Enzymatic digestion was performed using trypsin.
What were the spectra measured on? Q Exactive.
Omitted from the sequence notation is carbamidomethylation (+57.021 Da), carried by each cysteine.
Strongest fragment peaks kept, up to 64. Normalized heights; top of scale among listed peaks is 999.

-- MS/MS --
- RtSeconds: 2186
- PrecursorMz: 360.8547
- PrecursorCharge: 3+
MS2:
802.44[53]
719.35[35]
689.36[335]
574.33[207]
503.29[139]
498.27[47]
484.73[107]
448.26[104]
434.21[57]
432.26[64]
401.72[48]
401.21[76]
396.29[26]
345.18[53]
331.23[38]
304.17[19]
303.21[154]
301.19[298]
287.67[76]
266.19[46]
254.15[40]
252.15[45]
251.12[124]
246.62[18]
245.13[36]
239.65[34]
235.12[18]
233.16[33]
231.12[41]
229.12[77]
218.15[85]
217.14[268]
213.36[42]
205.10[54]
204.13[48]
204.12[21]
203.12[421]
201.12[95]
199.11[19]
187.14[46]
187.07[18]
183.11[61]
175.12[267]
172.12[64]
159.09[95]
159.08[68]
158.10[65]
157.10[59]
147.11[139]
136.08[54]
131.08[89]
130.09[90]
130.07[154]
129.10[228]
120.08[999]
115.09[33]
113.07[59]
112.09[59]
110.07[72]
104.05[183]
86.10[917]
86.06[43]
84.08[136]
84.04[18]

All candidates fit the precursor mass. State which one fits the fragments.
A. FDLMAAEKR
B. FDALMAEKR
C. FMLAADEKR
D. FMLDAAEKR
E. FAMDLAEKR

FMLDAAEKR, option D.

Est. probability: 99%
Assigned peaks:
84.04 → imm. E-H2O
84.08 → imm. K-NH3
86.10 → imm. L/I
104.05 → imm. M
112.09 → imm. R-NH3
120.08 → imm. F
159.08 → DA-CO internal
175.12 → y1
187.07 → DA internal
201.12 → LD-CO internal
217.14 → ML-CO internal
229.12 → LD internal
245.13 → ML internal
251.12 → a2
252.15 → y4²⁺
287.67 → y5²⁺
303.21 → y2
345.18 → y6²⁺
401.72 → y7²⁺
432.26 → y3
503.29 → y4
574.33 → y5
689.36 → y6
802.44 → y7